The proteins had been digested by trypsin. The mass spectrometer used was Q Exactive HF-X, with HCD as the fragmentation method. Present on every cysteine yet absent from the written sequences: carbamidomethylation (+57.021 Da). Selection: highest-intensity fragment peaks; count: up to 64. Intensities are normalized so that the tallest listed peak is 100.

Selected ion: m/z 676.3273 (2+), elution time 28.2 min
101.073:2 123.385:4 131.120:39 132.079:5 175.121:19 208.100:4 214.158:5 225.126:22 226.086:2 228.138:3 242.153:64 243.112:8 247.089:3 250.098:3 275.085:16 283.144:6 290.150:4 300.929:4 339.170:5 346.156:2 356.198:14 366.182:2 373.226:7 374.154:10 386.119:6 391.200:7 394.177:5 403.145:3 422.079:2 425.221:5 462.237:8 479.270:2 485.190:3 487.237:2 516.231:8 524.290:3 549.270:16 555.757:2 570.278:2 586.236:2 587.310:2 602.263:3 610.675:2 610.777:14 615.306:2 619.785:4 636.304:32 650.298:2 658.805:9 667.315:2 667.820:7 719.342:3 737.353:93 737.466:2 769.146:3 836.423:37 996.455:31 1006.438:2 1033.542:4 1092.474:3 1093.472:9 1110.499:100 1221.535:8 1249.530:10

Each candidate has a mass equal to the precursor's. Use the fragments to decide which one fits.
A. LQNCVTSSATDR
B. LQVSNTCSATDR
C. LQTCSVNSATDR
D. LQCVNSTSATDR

A fits best.

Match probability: 99%
Marked peaks: imm(Q) at 101.073 | y1 at 175.121 | a2 at 214.158 | b2-NH3 at 225.126 | b2 at 242.153 | int. QN at 243.112 | int. NC-CO at 247.089 | int. NC at 275.085 | y2 at 290.150 | b3-NH3 at 339.170 | b3 at 356.198 | int. NCV at 374.154 | y3 at 391.200 | int. QNC at 403.145 | y4 at 462.237 | b4 at 516.231 | y5 at 549.270 | y10²⁺ at 555.757 | y11-H2O²⁺ at 610.777 | b5 at 615.306 | y11²⁺ at 619.785 | y6 at 636.304 | prec-H2O²⁺ at 667.315 | prec-NH3²⁺ at 667.820 | y7-H2O at 719.342 | y7 at 737.353 | y8 at 836.423 | y9 at 996.455 | y10-NH3 at 1093.472 | y10 at 1110.499 | y11-NH3 at 1221.535